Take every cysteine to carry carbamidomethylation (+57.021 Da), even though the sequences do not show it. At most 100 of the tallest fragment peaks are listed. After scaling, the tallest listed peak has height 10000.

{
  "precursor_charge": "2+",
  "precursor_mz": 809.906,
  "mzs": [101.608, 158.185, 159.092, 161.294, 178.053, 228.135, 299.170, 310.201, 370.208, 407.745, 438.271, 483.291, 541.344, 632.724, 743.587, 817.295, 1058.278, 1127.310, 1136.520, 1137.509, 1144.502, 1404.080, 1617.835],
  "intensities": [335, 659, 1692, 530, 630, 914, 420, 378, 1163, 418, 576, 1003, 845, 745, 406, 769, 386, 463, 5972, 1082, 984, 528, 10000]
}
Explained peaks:
1136.52	y(10)
370.21	b(4)
483.29	b(5) +L
299.17	ALN internal
438.27	LNLP internal
Assignment: AALNLPEAASYDEVR (0.60) or anything else (0.40)
Measured neutral mass: 1617.797 Da

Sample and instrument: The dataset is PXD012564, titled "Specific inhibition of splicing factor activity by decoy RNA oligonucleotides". organism=Homo sapiens. Sample details: strain: HEK293; material: nuclear extract; extract: biotinylated RNA oligonucleotide pull-down. The proteins had been digested by trypsin. Data were collected on Q Exactive. The software merged each recognised isotope cluster into one peak at charge 1.